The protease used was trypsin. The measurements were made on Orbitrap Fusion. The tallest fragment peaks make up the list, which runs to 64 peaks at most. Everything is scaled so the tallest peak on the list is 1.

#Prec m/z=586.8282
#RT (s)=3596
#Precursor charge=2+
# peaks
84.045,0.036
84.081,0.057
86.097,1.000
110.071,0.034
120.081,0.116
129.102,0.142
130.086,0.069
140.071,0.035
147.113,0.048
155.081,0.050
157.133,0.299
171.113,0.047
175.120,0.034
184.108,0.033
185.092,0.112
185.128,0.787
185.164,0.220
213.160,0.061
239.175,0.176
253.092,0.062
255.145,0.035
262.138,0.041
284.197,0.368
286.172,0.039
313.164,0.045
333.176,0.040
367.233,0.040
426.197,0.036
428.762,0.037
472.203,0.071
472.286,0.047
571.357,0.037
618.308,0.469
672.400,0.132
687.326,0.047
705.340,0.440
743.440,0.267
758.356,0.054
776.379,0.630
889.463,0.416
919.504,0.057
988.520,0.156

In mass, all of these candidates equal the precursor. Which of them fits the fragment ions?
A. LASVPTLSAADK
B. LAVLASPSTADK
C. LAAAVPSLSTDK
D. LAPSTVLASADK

Answer: B
Matching the b and y ions to the spectrum gives 5 for A, 10 for B, 4 for C and 5 for D.

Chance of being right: 99%
Assignments: 84.081 [immonium K-NH3]; 86.097 [immonium L/I]; 129.102 [y(1)-H2O]; 130.086 [y(1)-NH3]; 147.113 [y(1)]; 157.133 [a(2)]; 171.113 [int AV]; 185.092 [int SP]; 185.128 [b(2)]; 185.164 [int VL-CO]; 213.160 [int VL]; 262.138 [y(2)]; 284.197 [b(3)]; 333.176 [y(3)]; 472.203 [int PSTAD]; 618.308 [y(6)]; 687.326 [y(7)-H2O]; 705.340 [y(7)]; 776.379 [y(8)]; 889.463 [y(9)]; 988.520 [y(10)]